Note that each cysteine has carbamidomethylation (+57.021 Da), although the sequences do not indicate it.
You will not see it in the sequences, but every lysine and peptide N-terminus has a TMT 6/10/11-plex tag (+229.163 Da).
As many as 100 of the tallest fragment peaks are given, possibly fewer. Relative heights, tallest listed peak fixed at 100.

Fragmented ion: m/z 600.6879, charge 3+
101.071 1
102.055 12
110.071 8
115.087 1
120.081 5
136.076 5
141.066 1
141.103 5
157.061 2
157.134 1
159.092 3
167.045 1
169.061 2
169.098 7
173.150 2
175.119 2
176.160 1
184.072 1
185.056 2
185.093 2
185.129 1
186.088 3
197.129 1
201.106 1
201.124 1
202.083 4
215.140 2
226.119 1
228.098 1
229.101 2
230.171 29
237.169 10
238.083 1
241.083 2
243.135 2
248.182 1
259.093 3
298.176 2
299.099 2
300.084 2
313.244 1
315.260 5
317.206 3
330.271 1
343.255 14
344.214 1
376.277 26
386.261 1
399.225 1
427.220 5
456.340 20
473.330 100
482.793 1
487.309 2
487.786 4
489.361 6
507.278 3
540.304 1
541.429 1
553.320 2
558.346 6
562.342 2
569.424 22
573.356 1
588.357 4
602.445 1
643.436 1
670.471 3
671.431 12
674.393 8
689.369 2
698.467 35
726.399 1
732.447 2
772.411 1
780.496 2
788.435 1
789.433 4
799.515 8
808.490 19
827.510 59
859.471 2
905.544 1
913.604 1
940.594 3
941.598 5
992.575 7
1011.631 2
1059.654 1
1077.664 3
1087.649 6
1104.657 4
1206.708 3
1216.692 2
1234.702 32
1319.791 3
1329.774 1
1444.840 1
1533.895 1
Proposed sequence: ILLEELANSDPK
How sure: near certain, 99%
Theoretical neutral mass: 1799.0446 Da; Protein: Lysine-specific demethylase 2A (KDM2A, Q9Y2K7); Position in protein: 494-505; Protein's organism: Homo sapiens; Residues whose order the peaks leave open: N8-S9
Fragment ions: 376.277 y1+ | 473.330 y2+ | 237.169 y2++ | 588.357 y3+ | 789.433 y5+ | 343.255 b1+ | 456.340 b2+ | 569.424 b3+ | 698.467 b4+ | 827.510 b5+ | 940.594 b6+ | 1011.631 b7+ | 772.411 y5-NH3+ | 315.260 a1+ | 541.429 a3+ | 670.471 a4+ | 799.515 a5+ | 157.134 internal LA-CO | 184.072 internal NS-H2O | 185.129 internal LA | 186.088 internal AN | 202.083 internal NS | 215.140 internal LE-CO | 241.083 internal EE-H2O | 243.135 internal LE | 259.093 internal EE | 102.055 Imm-E | 230.171 intact tag

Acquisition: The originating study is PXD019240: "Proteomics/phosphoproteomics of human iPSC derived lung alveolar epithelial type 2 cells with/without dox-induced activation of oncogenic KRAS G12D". Sample: Homo sapiens. Sample details: strain: iPSC line with NKX2-1 GFP and SFTPC tdTomato reporters; material: iPSC-derived alveolar epithelial type 2 cells; genotype: doxycycline-inducible KRAS G12D in AAVS1; extract: whole proteome; tmt mix: doxycycline vs vehicle. Proteolytic enzyme: trypsin. Acquired on Q Exactive HF-X. Multiply charged fragments may be listed at their singly charged m/z, since the data were charge-deconvoluted.